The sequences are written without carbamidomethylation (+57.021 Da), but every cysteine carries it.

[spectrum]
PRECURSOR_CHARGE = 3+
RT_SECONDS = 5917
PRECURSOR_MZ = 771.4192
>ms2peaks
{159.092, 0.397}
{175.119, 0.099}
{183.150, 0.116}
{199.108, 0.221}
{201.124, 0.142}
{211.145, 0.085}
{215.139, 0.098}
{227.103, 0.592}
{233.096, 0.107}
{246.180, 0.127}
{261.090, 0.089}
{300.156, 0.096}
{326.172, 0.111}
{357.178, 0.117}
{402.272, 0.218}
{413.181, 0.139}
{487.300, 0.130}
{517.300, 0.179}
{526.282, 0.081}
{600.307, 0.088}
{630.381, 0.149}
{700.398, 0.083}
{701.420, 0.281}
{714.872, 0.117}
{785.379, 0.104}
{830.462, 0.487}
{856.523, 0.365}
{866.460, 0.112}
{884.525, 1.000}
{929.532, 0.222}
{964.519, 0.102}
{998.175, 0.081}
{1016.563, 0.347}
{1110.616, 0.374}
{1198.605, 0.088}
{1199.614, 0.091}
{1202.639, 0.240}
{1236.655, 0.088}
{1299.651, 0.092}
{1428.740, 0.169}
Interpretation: VRETLTALPEWSVEALDGVVK
Confidence in the match: very high
Modifications: none | Calculated monoisotopic mass: 2311.2424 Da | Cleavages seen: 12 of 20 | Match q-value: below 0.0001 | Protein: Glutamate--tRNA ligase (gltX, Q1D8Y1) | Protein's organism: Myxococcus xanthus | Observed mass: 2311.236 Da
Peak labels: {"y(2) +VK": 246.180, "y(4) +GV": 402.272, "y(5) +D": 517.300, "y(6) +L": 630.381, "y(7) +A": 701.420, "y(8) +E": 830.462, "y(9) +V": 929.532, "y(10) +S": 1016.563, "y(11) +W": 1202.639, "y(13) +PE": 1428.740, "y(13)^2": 714.872, "y(18)^2": 964.519, "b(6)": 700.398, "b(8) +AL": 884.525, "b(10) +PE": 1110.616, "a(8)": 856.523, "int(LP-CO)": 183.150, "int(PE-CO)": 199.108, "int(LP)": 211.145, "int(TL)": 215.139, "int(PE)": 227.103, "int(VEA)": 300.156, "int(ALDG)": 357.178, "int(PEW)": 413.181, "imm W": 159.092}

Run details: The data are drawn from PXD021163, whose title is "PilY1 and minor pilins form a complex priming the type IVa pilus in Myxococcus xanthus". Source species: Myxococcus xanthus DK 1622. Sample conditions: strain: DK1622 derivative. Proteolysis was carried out with trypsin. Data were collected on Q Exactive.